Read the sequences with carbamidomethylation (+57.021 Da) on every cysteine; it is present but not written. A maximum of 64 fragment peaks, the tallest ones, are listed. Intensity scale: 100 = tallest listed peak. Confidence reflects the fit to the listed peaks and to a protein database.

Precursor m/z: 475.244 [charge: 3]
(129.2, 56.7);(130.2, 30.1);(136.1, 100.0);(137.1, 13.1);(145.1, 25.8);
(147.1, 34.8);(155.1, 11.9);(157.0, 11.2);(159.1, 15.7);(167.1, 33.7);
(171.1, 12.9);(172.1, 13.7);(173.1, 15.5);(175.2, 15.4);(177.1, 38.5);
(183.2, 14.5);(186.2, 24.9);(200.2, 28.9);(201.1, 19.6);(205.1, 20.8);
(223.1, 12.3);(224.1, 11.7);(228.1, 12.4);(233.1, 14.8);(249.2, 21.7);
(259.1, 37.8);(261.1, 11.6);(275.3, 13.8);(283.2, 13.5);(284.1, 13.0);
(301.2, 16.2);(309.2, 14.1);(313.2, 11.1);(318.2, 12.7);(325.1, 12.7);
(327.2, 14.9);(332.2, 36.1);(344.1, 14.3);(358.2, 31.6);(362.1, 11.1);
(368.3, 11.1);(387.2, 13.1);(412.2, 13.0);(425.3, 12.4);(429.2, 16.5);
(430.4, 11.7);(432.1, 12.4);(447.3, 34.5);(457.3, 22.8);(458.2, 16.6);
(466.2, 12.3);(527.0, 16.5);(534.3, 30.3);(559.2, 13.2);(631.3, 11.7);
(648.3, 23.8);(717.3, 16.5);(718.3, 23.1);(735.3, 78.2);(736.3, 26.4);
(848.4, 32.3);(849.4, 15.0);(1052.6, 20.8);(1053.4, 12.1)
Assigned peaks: y1 (147.1), y2 (275.3), y3 (332.2), y3 2+ (167.1), y4 (447.3), y5 (534.3), y6 (648.3), y7 (735.3), y7 2+ (368.3), y8 (848.4), y10 (1052.6), y10 2+ (527.0), b2 (145.1), b3 (259.1), b5 (429.2), y1-H2O (129.2), b5-NH3 (412.2), y6-NH3 or y12-H2O 2+ (631.3), y7 isotope (736.3), y8 isotope (849.4), y10 isotope (1053.4)
Top candidate: SGNIGFLSNSN[Deamidated]GKK (99%)
Mods: deamidation on N11; Chemical formula: C60H98N18O22; Intensity explained: 42%; Backbone bonds with an ion: 12 of 13

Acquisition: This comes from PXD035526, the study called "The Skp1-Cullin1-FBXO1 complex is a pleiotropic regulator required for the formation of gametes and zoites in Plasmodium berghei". The sample originates from Plasmodium berghei anka. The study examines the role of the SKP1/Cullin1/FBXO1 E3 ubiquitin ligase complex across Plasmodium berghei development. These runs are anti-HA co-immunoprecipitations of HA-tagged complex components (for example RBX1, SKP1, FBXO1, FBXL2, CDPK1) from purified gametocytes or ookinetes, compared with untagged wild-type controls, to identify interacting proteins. Experimental condition: strain: ANKA; extract: anti-HA co-immunoprecipitation. Fragments were measured at unit resolution, so match them within 0.5 m/z.